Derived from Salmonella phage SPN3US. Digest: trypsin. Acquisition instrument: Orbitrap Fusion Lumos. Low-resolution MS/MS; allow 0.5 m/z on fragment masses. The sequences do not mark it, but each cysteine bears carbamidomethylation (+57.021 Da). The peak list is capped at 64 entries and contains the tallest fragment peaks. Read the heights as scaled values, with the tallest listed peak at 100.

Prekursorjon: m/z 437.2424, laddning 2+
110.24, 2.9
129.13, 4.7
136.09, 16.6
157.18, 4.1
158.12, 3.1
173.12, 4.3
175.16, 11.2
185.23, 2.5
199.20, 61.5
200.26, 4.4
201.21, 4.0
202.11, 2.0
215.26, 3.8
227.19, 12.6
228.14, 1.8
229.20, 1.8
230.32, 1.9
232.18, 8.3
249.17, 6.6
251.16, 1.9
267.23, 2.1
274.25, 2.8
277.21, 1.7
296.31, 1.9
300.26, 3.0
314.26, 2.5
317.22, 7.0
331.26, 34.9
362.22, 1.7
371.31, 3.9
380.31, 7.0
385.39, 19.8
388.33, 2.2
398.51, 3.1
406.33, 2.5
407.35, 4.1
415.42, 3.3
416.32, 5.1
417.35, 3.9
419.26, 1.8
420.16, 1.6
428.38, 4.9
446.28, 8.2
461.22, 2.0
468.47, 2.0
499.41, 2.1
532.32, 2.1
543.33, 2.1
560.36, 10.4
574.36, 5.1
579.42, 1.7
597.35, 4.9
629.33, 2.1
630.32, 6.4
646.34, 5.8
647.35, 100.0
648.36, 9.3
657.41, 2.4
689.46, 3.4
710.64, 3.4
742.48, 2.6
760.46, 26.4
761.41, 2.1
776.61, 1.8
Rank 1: LLSNDVGR, 0.99
Formula: C36H64N12O13; Calculated mass: 872.4716 Da; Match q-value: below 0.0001; From protein: Uncharacterized protein (SPN3US_0060, G5DEF3); Position in protein: 23-30; Precursor neutral mass: 872.470 Da; Residues the ladder does not order: none
Interpreted peaks:
110.24, 2.9 unassigned
129.13, 4.7 unassigned
136.09, 16.6 unassigned
157.18, 4.1 y1-H2O
158.12, 3.1 unassigned
173.12, 4.3 unassigned
175.16, 11.2 y1
185.23, 2.5 unassigned
199.20, 61.5 a2
200.26, 4.4 unassigned
201.21, 4.0 unassigned
202.11, 2.0 unassigned
215.26, 3.8 unassigned
227.19, 12.6 b2
228.14, 1.8 unassigned
229.20, 1.8 unassigned
230.32, 1.9 unassigned
232.18, 8.3 y2
249.17, 6.6 unassigned
251.16, 1.9 unassigned
267.23, 2.1 unassigned
274.25, 2.8 unassigned
277.21, 1.7 unassigned
296.31, 1.9 unassigned
300.26, 3.0 unassigned
314.26, 2.5 unassigned
317.22, 7.0 unassigned
331.26, 34.9 y3
362.22, 1.7 unassigned
371.31, 3.9 unassigned
380.31, 7.0 unassigned
385.39, 19.8 unassigned
388.33, 2.2 unassigned
398.51, 3.1 unassigned
406.33, 2.5 unassigned
407.35, 4.1 unassigned
415.42, 3.3 unassigned
416.32, 5.1 unassigned
417.35, 3.9 unassigned
419.26, 1.8 unassigned
420.16, 1.6 unassigned
428.38, 4.9 unassigned
446.28, 8.2 y4
461.22, 2.0 unassigned
468.47, 2.0 unassigned
499.41, 2.1 unassigned
532.32, 2.1 unassigned
543.33, 2.1 unassigned
560.36, 10.4 y5
574.36, 5.1 unassigned
579.42, 1.7 unassigned
597.35, 4.9 unassigned
629.33, 2.1 y6-H2O
630.32, 6.4 y6-NH3
646.34, 5.8 unassigned
647.35, 100.0 y6
648.36, 9.3 y6 M+1
657.41, 2.4 unassigned
689.46, 3.4 unassigned
710.64, 3.4 unassigned
742.48, 2.6 y7-H2O
760.46, 26.4 y7
761.41, 2.1 y7 M+1
776.61, 1.8 unassigned